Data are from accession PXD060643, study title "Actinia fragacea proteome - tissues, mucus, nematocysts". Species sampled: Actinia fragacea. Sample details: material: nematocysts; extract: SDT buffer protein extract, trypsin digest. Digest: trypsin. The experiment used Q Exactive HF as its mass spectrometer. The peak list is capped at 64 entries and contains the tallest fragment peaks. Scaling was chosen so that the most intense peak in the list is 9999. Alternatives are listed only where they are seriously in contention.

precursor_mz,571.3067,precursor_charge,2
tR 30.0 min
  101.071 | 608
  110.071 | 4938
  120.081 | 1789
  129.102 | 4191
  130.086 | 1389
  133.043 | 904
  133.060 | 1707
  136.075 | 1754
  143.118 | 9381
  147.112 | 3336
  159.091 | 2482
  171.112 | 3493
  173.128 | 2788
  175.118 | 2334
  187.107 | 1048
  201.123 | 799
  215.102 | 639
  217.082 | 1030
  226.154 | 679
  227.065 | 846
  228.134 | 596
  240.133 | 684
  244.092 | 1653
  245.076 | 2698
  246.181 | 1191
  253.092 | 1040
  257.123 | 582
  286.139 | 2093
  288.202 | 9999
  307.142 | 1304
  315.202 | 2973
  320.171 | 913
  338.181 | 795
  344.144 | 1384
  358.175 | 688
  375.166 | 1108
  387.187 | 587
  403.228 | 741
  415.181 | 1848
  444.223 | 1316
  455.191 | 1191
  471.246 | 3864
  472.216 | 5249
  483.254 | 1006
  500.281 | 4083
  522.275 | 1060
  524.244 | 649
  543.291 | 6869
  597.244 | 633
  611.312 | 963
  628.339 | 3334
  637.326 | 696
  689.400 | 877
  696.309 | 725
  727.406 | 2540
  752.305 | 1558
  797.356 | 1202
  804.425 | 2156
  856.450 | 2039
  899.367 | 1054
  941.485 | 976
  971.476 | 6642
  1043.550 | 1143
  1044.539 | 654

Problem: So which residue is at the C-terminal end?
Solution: Lysine [K].

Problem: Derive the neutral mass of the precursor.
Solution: The m/z less the proton mass (1.00728), all multiplied by 2, is 1140.599 Da.

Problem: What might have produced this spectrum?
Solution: SLHDAIC(+57.02)VVK [near certain]

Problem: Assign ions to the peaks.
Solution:
147.112 → y1 +K
246.181 → y2 +V
689.400 → y6
804.425 → y7 +D
941.485 → y8 +H
471.246 → y8++
201.123 → b2 +SL
338.181 → b3 +H
524.244 → b5 +DA
637.326 → b6 +I
797.356 → b7 +C(+57.02)
129.102 → y1-H2O
130.086 → y1-NH3
320.171 → b3-H2O
173.128 → a2
444.223 → int. AIC(+57.02)V
110.071 → imm H
133.043 → imm C(cam)
Another precursor seems to contribute: AVDEVQPDLR [z=2] - b2 171.112, y1 175.118, b3 286.139, y2 288.202, y3 403.228, b4 415.181, y4 500.281, y5 628.339, y6 727.406, y7 856.450, y8 971.476